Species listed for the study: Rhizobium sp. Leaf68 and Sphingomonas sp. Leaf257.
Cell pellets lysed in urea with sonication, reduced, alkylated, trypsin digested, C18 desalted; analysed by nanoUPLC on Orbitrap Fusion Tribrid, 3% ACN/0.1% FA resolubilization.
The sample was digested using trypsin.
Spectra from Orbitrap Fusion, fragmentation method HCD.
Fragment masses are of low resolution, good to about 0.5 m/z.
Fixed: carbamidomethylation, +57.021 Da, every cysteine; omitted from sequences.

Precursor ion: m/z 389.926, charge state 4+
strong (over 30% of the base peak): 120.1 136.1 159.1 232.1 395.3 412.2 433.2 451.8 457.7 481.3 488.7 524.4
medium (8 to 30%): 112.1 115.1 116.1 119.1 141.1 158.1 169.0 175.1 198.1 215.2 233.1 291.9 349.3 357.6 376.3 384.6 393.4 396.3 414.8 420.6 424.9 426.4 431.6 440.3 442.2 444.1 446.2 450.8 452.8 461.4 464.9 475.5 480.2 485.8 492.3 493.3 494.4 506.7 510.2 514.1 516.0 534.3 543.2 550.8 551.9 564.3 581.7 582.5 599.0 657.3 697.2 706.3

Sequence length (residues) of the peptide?
It has 13 residues.

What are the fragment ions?
Imm-F = 120.1, Imm-Y = 136.1, y1-NH3 = 158.1, a2 = 159.1, b2-H2O = 169.0, y1 = 175.1, y2-NH3 = 215.2, y2 = 232.1, b7^2 = 393.4, y3 = 395.3, y3 M+1 = 396.3, b8^2 = 450.8, y11^3 = 457.7, y7^2 = 464.9, y12^3 = 481.3, y4 = 510.2, b9^2 = 524.4, y9^2 = 550.8, b10^2 = 581.7, y5 = 657.3

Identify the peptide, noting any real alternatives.
  DANRGDRDFDYGR - almost certain, 99%

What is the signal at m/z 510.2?
m/z 510.2: y4, the last 4 residues (DYGR), charge 1+.

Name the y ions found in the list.
y1, y2, y3, y4, y5, y7, y9, y11 and y12.

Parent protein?
DUF2171 domain-containing protein (N4G62_07690, A0ABU5LPN5, Sphingomonas sanguinis), residues 9 to 21 (shared; other genes: 4).

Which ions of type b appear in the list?
b7, b8, b9 and b10.